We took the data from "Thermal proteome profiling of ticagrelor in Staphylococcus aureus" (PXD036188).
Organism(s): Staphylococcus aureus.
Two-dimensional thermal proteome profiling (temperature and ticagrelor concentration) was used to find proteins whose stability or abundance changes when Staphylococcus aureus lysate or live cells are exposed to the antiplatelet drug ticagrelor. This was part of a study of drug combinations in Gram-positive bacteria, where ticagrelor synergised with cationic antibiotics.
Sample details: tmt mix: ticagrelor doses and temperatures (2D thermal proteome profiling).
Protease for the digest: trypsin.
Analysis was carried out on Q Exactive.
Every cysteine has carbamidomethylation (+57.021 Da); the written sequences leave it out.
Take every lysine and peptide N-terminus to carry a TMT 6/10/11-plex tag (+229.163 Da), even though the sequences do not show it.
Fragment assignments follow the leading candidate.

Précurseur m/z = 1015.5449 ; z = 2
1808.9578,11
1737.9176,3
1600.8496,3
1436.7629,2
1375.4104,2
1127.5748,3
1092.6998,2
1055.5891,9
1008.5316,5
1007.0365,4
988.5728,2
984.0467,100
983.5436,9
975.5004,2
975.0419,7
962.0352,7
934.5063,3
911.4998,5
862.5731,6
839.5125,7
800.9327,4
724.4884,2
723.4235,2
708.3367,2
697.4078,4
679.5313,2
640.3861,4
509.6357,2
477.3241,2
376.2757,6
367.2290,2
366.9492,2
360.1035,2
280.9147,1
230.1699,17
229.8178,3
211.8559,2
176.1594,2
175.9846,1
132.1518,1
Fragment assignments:
mz,ion
376.2757,y1+
477.3241,y2+
640.3861,y3+
975.5004,y6+
367.2290,b1+
724.4884,b2+
839.5125,b3+
1055.5891,b5+
723.4235,y4-CH4SO+
911.4998,y6-CH4SO+
1127.5748,y8-CH4SO+
983.5436,prec-CH4SO++
1007.0365,prec-NH3++
230.1699,whole tag
Proposed sequence: HKDTDSTM(+15.99)YTK - strong
Chemical formula: C79[13C]12H147N18[15N]3O28S; Calculated monoisotopic mass: 2029.0759 Da; Error: -0.3 ppm; Bond coverage: 7 of 10; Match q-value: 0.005